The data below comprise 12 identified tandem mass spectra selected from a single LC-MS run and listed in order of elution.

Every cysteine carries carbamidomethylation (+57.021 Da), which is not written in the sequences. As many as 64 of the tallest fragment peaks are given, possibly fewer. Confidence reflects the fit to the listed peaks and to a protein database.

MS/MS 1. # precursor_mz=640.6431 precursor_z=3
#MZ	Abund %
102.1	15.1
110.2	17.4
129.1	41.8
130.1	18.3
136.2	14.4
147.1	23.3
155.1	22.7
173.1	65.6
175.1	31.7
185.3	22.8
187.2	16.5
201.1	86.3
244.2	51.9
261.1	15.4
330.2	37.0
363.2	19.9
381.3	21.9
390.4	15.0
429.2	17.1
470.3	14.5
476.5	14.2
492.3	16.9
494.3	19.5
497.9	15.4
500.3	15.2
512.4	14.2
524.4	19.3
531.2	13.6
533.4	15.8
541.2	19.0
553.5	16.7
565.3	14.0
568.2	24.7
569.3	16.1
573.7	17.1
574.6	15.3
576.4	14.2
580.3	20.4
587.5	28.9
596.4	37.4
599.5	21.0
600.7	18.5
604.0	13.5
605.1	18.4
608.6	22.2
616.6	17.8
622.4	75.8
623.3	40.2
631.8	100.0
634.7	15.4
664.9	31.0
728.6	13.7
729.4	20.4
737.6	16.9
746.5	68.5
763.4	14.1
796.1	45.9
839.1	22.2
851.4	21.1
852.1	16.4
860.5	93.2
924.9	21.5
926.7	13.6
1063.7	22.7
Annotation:
mz,ion
147.1,y1 +K
244.2,y2 +P
187.2,y3 2+ +E
470.3,y4 +P
763.4,y6 +HR
596.4,y9 2+ +QHY
664.9,y10 2+ +H
746.5,y11 2+ +Y
796.1,y12 2+ +V
531.2,y12 3+
860.5,y13 2+ +E
924.9,y14 2+ +E
201.1,b2 +AE
330.2,b3 +E
729.4,b6 +VYH
497.9,b8 2+ +QH
839.1,b13 2+
129.1,y1-H2O
173.1,a2
429.2,b4 or b7 2+
634.7,parent-H2O 3+
110.2,immonium H
136.2,immonium Y
Candidate peptides: {"AEEVYHQHYHRPEPK": 0.99}
Modifications: none; Formula: C86H122N26O25; Error: +0.0 ppm; Matched intensity: 46%; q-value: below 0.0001; Taxon: Salmonella phage; Order not fixed by the main ion series: Q7-H8, H10-R11

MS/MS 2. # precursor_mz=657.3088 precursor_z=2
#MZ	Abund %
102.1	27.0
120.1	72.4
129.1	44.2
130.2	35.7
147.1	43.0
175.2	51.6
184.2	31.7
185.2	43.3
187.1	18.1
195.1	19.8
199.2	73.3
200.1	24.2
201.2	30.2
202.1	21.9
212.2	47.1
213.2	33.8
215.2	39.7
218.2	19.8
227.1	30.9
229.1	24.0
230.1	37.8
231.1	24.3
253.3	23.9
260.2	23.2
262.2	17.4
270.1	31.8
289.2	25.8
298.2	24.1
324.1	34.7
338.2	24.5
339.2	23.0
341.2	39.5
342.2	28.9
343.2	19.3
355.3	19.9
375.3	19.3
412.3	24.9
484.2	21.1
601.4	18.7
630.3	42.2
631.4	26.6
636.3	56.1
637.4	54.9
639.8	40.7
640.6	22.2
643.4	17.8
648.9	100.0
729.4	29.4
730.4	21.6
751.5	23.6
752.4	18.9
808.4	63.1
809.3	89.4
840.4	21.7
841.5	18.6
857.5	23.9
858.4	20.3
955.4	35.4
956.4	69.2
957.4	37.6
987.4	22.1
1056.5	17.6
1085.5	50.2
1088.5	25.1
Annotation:
mz,ion
175.2,y1 +R
338.2,y2 +Y
636.3,y5 +GQI
751.5,y6 +D
808.4,y7 +G
955.4,y8 +F
230.1,b2 +QT
212.2,b2-H2O
341.2,b3-H2O
120.1,immonium F
Candidate peptides: {"QTEFGDGQIYR": 0.99}
Modifications: none; Formula: C57H84N16O20; Error: -1.3 ppm; Matched intensity: 21%; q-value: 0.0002; Order not fixed by the main ion series: Q1-T2, G7-I9

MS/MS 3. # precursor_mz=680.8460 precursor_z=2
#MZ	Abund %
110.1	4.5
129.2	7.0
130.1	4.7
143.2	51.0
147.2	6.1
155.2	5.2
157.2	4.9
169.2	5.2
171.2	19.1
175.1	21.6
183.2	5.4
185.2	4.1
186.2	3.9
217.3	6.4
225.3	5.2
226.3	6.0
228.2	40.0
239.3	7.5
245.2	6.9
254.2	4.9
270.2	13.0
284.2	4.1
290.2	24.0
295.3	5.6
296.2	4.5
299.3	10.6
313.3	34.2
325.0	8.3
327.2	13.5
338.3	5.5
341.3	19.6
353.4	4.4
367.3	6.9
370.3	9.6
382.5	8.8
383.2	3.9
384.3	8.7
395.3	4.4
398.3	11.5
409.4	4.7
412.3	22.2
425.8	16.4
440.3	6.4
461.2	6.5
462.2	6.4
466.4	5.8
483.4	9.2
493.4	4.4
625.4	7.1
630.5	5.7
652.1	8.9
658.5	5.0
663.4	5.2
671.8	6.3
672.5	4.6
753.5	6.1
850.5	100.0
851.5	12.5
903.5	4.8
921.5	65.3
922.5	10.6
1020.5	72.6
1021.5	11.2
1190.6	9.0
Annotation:
mz,ion
175.1,y1 +R
290.2,y2 +D
462.2,y4 +GD
625.4,y5 +Y
753.5,y6 +Q
850.5,y7 +P
425.8,y7 2+
921.5,y8 +A
461.2,y8 2+
1020.5,y9 +V
1190.6,y11 +GI
171.2,b2 +GI
228.2,b3 +G
341.3,b4 +I
440.3,b5 +V
157.2,y1-H2O
903.5,y8-H2O
493.4,b6-H2O
143.2,a2
313.3,a4
412.3,a5
483.4,a6
851.5,y7 isotope
922.5,y8 isotope
1021.5,y9 isotope
Candidate peptides: {"GIGIVAPQYGDDR": 0.99}
Modifications: none; Formula: C59H93N17O20; Error: -0.6 ppm; Matched intensity: 70%; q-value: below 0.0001; Taxon: Salmonella phage; Order not fixed by the main ion series: G1-I2, G10-D11

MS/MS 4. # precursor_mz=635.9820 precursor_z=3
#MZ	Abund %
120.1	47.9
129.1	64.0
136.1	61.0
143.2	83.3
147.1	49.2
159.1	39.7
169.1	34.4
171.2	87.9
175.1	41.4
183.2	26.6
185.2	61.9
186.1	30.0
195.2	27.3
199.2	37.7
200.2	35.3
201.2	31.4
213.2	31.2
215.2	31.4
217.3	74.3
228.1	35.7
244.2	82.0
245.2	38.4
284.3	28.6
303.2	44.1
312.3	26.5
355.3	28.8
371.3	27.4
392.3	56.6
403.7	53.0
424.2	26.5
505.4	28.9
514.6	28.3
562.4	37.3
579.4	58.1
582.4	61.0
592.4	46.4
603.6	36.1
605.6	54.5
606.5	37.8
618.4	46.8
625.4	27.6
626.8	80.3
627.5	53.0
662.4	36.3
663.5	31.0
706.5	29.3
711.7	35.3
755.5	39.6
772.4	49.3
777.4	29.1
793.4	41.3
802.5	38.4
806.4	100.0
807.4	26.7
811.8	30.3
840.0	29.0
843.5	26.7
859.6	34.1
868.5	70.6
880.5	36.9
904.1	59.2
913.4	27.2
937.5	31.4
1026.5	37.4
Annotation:
mz,ion
175.1,y1 +R
303.2,y2 +Q
505.4,y4 +SD
562.4,y5 +G
355.3,y6 2+ +F
806.4,y7 +P
868.5,y16 2+
171.2,b2 +IG
843.5,b8
802.5,b16 2+
625.4,b6-H2O
913.4,b9-NH3
143.2,a2
120.1,immonium F
807.4,y7 isotope
Candidate peptides: {"IGDQQTTVSVAPFGSDQR": 0.90}
Modifications: none; Formula: C80H128N24O30; Error: +0.7 ppm; Matched intensity: 26%; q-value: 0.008; Order not fixed by the main ion series: I1-G2, D3-V8, S9-A11, S15-D16

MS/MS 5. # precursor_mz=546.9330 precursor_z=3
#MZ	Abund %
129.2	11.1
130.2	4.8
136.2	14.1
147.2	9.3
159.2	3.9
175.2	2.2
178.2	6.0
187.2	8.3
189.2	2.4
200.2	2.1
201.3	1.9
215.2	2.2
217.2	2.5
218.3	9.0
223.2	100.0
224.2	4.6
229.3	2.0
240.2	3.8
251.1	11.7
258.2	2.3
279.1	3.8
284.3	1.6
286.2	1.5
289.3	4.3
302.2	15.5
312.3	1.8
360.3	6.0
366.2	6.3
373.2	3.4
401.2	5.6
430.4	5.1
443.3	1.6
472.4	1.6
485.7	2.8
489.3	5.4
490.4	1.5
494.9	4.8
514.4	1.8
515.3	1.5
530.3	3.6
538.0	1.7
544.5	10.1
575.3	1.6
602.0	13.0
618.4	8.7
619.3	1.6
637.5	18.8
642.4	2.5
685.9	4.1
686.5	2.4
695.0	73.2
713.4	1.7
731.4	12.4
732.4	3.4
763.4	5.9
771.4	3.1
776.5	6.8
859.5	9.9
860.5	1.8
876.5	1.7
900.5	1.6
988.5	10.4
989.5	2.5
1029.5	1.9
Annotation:
mz,ion
147.2,y1 +K
218.3,y2 +A
289.3,y3 +A
360.3,y4 +A
489.3,y5 +E
618.4,y6 +E
731.4,y7 +L
859.5,y8 +K
430.4,y8 2+
988.5,y9 +E
494.9,y9 2+
544.5,y10 2+ +V
602.0,y11 2+ +D
637.5,y12 2+ +A
695.0,y13 2+ +D
776.5,y14 2+ +Y
251.1,b2 +SY
366.2,b3 +D
129.2,y1-H2O
200.2,y2-H2O
685.9,y13-H2O 2+
223.2,a2
136.2,immonium Y
490.4,y5 isotope
619.3,y6 isotope
732.4,y7 isotope
860.5,y8 isotope
989.5,y9 isotope
Candidate peptides: {"SYDADVEKLEEAAAK": 0.99}
Modifications: none; Formula: C70H111N17O28; Error: -0.8 ppm; Matched intensity: 76%; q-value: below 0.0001; Taxon: Salmonella phage; Order not fixed by the main ion series: none

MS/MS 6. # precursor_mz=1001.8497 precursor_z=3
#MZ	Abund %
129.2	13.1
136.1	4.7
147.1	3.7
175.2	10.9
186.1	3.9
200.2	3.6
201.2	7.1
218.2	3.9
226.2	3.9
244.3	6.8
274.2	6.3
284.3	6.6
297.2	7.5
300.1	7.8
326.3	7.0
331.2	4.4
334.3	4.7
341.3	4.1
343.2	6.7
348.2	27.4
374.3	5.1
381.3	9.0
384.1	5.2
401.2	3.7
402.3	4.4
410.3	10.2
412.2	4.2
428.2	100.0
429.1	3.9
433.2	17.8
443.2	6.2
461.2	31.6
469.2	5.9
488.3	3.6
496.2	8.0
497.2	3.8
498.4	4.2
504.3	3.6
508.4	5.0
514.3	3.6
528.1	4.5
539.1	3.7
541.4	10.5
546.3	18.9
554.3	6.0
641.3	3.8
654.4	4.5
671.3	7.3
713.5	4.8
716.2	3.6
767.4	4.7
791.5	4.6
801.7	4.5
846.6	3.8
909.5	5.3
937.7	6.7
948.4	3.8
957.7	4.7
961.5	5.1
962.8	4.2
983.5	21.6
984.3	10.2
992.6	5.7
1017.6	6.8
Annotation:
mz,ion
147.1,y1 +K
218.2,y2 +A
381.3,y3 +Y
767.4,y7
961.5,y9 +GH
1017.6,y19 2+
244.3,b3 +GVS
200.2,y2-H2O
226.2,b3-H2O
297.2,b4-H2O
412.2,b5-H2O
541.4,b6-NH3
654.4,b7-NH3
129.2,a2 or y1-H2O
136.1,immonium Y
Candidate peptides: {"GVSADQISIVSYGKEKPAVLGHDEAAYAK": 0.90}
Modifications: none; Formula: C133H211N35O44; Error: -2.5 ppm; Matched intensity: 17%; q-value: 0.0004; Order not fixed by the main ion series: G1-S3, A4-V10, S11-L20, G21-H22, D23-A26

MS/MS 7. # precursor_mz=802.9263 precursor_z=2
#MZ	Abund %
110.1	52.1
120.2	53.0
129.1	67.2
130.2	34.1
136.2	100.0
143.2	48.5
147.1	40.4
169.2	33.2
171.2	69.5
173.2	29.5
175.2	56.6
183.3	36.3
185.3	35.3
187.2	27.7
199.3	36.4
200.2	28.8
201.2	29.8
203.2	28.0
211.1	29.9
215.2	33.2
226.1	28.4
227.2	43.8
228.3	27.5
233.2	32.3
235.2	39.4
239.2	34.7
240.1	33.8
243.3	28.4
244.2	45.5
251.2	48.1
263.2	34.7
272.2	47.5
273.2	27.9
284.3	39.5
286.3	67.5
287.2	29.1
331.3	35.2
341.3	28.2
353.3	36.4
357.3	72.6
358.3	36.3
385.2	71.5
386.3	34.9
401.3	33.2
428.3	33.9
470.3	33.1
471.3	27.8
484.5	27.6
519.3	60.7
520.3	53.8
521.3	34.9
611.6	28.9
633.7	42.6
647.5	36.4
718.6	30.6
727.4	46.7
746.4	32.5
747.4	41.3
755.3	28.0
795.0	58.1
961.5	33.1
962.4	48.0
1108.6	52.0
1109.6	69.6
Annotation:
mz,ion
175.2,y1 +R
519.3,y4 +PCS
647.5,y5 +K
746.4,y6 +V
171.2,b2 +IG
286.3,b3 +D
385.2,b4 +V
143.2,a2
120.2,immonium F
Candidate peptides: {"IGDVIFDVVKPCSR": 0.99}
Modifications: only the fixed ones; Formula: C71H117N19O21S; Error: -0.7 ppm; Matched intensity: 19%; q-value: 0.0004; Order not fixed by the main ion series: I1-G2, I5-V8, P11-S13

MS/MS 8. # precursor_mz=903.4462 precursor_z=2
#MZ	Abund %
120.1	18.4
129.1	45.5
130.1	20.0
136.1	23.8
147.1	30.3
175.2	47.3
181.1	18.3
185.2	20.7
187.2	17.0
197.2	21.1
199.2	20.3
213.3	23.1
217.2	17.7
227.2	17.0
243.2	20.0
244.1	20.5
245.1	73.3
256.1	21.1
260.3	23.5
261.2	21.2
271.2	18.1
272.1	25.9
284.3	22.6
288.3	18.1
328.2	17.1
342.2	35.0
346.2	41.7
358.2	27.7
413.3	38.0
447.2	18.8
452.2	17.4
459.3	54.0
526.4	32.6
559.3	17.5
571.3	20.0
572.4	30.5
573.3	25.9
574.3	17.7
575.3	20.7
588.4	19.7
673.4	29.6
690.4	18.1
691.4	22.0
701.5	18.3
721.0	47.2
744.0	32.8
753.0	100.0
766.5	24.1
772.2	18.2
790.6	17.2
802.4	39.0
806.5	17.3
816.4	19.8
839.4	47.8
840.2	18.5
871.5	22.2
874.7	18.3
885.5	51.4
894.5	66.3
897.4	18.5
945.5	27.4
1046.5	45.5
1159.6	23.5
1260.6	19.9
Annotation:
mz,ion
147.1,y1 +K
260.3,y2 +L
459.3,y4 +AQ
572.4,y5 +I
701.5,y6 +E
816.4,y7 +D
945.5,y8 +E
1046.5,y9 +T
1159.6,y10 +L
1260.6,y11 +T
753.0,y13 2+ +PM(ox)
802.4,y14 2+ +V
129.1,y1-H2O
243.2,y2-NH3
175.2,a2
894.5,parent-H2O 2+
Candidate peptides: {"DSVPM(ox)TLTEDEIAQLK": 0.99}
Modifications: oxidation on M5; Formula: C76H128N18O30S; Error: +0.8 ppm; Matched intensity: 34%; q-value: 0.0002; Order not fixed by the main ion series: D1-S2, P4-M5, A13-Q14

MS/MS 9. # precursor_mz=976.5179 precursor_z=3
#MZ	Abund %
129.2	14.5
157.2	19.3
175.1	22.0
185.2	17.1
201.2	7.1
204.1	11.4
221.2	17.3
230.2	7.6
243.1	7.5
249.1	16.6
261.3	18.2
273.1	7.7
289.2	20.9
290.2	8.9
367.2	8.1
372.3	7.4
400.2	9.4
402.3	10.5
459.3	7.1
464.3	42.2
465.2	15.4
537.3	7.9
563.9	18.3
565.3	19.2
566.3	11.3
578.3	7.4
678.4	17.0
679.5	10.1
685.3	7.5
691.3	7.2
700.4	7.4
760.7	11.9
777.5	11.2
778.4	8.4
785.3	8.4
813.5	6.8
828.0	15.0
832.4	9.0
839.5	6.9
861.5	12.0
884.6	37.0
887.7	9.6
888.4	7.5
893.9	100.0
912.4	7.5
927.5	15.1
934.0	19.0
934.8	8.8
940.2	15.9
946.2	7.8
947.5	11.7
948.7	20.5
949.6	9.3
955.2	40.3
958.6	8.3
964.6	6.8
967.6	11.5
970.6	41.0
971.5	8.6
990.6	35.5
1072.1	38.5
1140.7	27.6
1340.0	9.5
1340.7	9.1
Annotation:
mz,ion
175.1,y1 +R
970.6,y9
563.9,y10 2+ +R
777.5,y15 2+
828.0,y16 2+ +T
884.6,y17 2+ +I
934.0,y18 2+ +V
990.6,y19 2+ +L
1072.1,y20 2+ +Y
1140.7,y21 2+ +H
861.5,y24 3+ +SSQ
1340.7,y25 2+ +P
893.9,y25 3+
249.1,b2 +M(ox)T
785.3,b7
813.5,b23 3+
157.2,y1-H2O
372.3,y3-NH3
221.2,a2
971.5,y9 isotope
Candidate peptides: {"M(ox)TPSSQHYLVITALGADRPGIVNTITR": 0.90}
Modifications: oxidation on M1; Formula: C127H211N37O40S; Error: -0.5 ppm; Matched intensity: 47%; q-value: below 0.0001; Order not fixed by the main ion series: M1-T2, S4-Q6, A13-D17, P19-N23, T24-T26

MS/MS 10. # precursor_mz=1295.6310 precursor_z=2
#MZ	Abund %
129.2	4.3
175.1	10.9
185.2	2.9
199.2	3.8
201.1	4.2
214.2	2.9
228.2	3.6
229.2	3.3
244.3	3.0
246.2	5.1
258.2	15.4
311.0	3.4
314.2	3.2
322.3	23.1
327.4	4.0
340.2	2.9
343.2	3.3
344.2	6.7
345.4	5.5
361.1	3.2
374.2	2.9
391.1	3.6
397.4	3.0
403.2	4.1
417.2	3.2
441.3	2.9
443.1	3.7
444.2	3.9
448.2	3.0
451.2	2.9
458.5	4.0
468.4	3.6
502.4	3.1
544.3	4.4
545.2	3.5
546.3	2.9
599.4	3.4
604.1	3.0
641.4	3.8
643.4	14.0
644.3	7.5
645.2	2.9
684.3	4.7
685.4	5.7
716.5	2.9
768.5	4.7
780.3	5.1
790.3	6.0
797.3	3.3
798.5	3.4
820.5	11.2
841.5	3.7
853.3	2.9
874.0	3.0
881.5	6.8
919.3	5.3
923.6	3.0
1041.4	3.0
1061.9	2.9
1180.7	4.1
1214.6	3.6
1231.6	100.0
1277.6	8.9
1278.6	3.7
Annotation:
mz,ion
175.1,y1 +R
322.3,y2 +F
820.5,y7
314.2,b3 +IVT
768.5,b7
881.5,b8 +I
1041.4,b9 +C
185.2,a2
Candidate peptides: {"IVTSHDDICLIEFQVPASQDFR": 0.90}
Modifications: only the fixed ones; Formula: C114H176N30O37S; Error: -2.3 ppm; Matched intensity: 16%; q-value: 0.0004; Order not fixed by the main ion series: I1-T3, S4-D7, L10-V15, P16-D20

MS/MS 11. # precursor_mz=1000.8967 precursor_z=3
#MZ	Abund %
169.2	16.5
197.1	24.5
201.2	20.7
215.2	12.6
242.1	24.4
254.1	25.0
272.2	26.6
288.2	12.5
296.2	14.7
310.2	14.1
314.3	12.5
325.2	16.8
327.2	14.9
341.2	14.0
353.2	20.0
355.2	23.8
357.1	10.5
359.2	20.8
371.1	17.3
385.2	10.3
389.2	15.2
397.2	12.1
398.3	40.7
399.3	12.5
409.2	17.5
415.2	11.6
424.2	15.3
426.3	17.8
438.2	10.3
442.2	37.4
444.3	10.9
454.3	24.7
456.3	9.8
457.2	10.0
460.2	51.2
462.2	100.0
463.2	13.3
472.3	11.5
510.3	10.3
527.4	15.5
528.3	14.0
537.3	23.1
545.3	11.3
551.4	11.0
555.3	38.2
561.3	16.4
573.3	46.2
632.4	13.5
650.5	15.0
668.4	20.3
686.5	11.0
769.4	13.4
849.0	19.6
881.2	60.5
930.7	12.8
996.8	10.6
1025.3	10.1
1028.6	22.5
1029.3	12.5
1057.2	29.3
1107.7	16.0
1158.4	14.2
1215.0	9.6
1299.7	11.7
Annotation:
mz,ion
462.2,y4
561.3,y5 +V
632.4,y6 +A
769.4,y7 +H
881.2,y16 2+
930.7,y17 2+ +V
1028.6,y19 2+ +PV
1057.2,y20 2+ +G
1158.4,y22 2+ +TT
1215.0,y23 2+ +L
389.2,b4
460.2,b5 +A
573.3,b6 +I
686.5,b7 +L
444.3,y4-H2O
242.1,b3-H2O
371.1,b4-H2O
442.2,b5-H2O
668.4,b7-H2O
545.3,a6
555.3,b6-H2O or y15 3+
1107.7,y21 2+ or b22-H2O 2+
463.2,y4 isotope
Candidate peptides: {"TSAEAILTTGPVVPVIVVNKLEHAVPM(ox)AK": 0.90}
Modifications: oxidation on M27; Formula: C135H230N34O40S; Error: -1.6 ppm; Matched intensity: 48%; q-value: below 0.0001; Order not fixed by the main ion series: T1-E4, P11-V12, P14-E22, P26-K29

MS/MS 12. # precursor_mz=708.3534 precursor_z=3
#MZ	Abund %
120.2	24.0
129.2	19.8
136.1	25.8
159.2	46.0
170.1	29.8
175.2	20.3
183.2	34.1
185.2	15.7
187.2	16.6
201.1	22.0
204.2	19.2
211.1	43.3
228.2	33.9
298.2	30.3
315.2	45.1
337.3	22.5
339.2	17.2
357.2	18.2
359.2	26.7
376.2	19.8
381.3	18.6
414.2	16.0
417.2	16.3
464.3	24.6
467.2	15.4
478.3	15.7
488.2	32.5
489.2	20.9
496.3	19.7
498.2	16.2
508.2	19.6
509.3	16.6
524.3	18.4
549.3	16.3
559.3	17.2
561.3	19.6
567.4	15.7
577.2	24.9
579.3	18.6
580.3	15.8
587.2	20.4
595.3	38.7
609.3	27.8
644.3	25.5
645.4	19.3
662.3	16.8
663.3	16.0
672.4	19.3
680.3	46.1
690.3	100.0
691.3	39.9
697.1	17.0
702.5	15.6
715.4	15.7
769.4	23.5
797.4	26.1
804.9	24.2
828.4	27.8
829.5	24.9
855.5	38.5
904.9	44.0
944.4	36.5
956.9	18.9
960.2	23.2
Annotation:
mz,ion
381.3,y3 +SFK
496.3,y4 +D
769.4,y13 2+
804.9,y14 2+ +A
855.5,y15 2+ +T
904.9,y16 2+ +V
315.2,b2 +WQ
414.2,b3 +V
690.3,b12 2+
129.2,y1-H2O
478.3,y4-H2O
498.2,b4-NH3
702.5,parent-H2O 3+
120.2,immonium F
159.2,immonium W
Candidate peptides: {"WQVTALIDDVTHTFDSFK": 0.90}
Modifications: none; Formula: C98H143N23O30; Error: +0.6 ppm; Matched intensity: 29%; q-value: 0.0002; Taxon: Salmonella phage; Order not fixed by the main ion series: W1-Q2, L6-H12, T13-F14, S16-K18

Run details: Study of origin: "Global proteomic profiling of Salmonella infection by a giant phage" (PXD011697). Organism: Salmonella phage SPN3US. The study asks whether mass spectrometry can characterise the proteome of the giant Salmonella phage SPN3US during liquid infection of Salmonella Typhimurium. Cultures were infected with phage or mock-infected with buffer and sampled at several time points after infection. Whole-cell proteins were separated by SDS-PAGE and each lane was cut into slices for LC-MS/MS. The proteins were cleaved with trypsin. Measured on Orbitrap Fusion Lumos. Low-resolution MS/MS; allow 0.5 m/z on fragment masses.